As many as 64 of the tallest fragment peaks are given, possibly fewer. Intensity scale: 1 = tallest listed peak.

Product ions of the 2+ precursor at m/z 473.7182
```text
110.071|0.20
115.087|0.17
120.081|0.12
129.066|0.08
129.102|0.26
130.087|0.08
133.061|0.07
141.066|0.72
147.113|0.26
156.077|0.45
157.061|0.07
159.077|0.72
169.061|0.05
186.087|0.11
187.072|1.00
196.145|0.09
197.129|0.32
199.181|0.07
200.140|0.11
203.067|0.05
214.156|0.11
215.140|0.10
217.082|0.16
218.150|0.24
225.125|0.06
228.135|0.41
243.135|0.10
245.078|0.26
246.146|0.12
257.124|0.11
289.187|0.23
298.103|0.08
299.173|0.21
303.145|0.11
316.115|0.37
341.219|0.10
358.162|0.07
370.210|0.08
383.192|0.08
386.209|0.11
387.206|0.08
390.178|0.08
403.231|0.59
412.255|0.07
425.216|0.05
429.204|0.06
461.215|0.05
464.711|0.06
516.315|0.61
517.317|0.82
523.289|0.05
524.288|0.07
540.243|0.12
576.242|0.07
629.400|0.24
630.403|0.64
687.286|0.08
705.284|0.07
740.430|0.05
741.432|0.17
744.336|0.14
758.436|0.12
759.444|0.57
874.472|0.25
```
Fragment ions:
156.077	y1
303.145	y2
390.178	y3
461.215	y4
576.242	y5
705.284	y6
225.125	b2-NH3
214.156	a2
464.711	parent-H2O²⁺
110.071	immonium H
120.081	immonium F
Top hit: QIEDASFH (confidence 90%)
Modifications: none | Monoisotopic mass: 945.4192 Da | Precursor error: +2.8 ppm | Matched intensity: 10% | Cleavages seen: 6 of 7 | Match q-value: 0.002 | Observed mass: 945.422 Da | Order not fixed by the main ion series: Q1-I2

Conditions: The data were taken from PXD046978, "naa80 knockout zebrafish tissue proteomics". Sample organism: Danio rerio. Sample conditions: material: gut; genotype: wild type. The sample was digested using trypsin. The instrument in this experiment was Orbitrap Exploris 480; ions were fragmented by HCD.